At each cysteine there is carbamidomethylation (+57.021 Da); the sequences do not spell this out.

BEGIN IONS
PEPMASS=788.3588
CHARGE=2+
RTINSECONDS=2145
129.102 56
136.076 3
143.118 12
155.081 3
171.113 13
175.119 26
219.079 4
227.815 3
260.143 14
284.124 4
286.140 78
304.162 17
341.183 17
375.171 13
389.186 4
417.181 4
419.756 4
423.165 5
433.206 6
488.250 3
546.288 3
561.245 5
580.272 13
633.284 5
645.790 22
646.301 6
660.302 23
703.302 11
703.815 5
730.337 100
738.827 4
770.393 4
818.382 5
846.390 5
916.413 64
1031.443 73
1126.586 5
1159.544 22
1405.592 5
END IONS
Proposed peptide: VADMKDWPAEEER (confidence 99%)
Mods: none; Chemical formula: C67H102N18O24S; Precursor mass error: -0.3 ppm; Matched intensity: 80%; Bond coverage: 11 of 12; Taxon: Myxococcus xanthus; Order not shown by the fragments: A9-E10
Peak identities:
ion	m/z
a(2)	143.118
b(2)	171.113
y(1)	175.119
internal MK	260.143
b(3)	286.140
y(2)	304.162
internal DMK	375.171
a(4)	389.186
b(4)	417.181
y(3)	433.206
y(9)²⁺	580.272
y(5)	633.284
y(10)²⁺	645.790
b(6)	660.302
y(11)²⁺	703.302
y(6)	730.337
y(12)²⁺	738.827
a(7)	818.382
b(7)	846.390
y(7)	916.413
y(8)	1031.443
y(9)	1159.544
y(11)	1405.592

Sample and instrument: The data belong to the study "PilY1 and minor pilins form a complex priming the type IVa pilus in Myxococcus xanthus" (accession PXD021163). Organism: Myxococcus xanthus DK 1622. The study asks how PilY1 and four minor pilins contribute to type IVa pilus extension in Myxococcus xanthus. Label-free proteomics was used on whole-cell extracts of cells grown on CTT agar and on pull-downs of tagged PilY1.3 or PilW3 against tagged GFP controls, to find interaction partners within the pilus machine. Sample conditions: strain: DK1622 derivative. The digesting enzyme was trypsin. The instrument was Q Exactive.